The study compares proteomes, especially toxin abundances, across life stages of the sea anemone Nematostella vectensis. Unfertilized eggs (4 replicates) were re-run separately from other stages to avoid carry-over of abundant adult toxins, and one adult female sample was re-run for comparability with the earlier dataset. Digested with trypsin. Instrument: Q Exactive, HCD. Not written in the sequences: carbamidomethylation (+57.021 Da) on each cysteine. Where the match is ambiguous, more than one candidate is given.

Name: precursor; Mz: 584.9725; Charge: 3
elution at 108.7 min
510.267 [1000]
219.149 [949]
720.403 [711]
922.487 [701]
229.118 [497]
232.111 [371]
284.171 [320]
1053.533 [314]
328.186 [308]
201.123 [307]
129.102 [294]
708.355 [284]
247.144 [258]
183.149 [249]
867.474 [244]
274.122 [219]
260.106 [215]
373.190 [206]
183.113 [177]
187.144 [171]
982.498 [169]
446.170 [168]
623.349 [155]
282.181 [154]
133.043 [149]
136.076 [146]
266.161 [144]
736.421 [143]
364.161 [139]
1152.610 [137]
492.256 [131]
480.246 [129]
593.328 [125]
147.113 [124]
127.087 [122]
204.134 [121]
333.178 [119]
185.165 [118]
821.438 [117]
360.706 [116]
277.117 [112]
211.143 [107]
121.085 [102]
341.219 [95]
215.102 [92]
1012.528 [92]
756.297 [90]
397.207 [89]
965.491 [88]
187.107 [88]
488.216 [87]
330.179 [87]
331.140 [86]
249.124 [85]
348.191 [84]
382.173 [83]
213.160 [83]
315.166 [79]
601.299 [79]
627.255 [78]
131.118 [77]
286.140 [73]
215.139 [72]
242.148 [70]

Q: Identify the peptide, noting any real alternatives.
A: LDVLCVADFPLPEHK [confident]

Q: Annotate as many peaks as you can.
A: 510.267 y4; 720.403 y6; 229.118 b2; 284.171 y2; 1053.533 y9; 328.186 b3; 201.123 a2; 129.102 y1-H2O; 867.474 y7; 373.190 internal VLC; 982.498 y8; 446.170 internal CVAD; 623.349 y5; 133.043 imm C(cam); 266.161 y2-H2O; 364.161 internal PEH; 1152.610 y10; 492.256 y4-H2O; 147.113 y1; 360.706 y6++; 488.216 internal DVLC; 601.299 b5; 286.140 internal VAD

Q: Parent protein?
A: Uncharacterized protein (NEMVEDRAFT_v1g237598, A7SYK6), residues 223 to 237.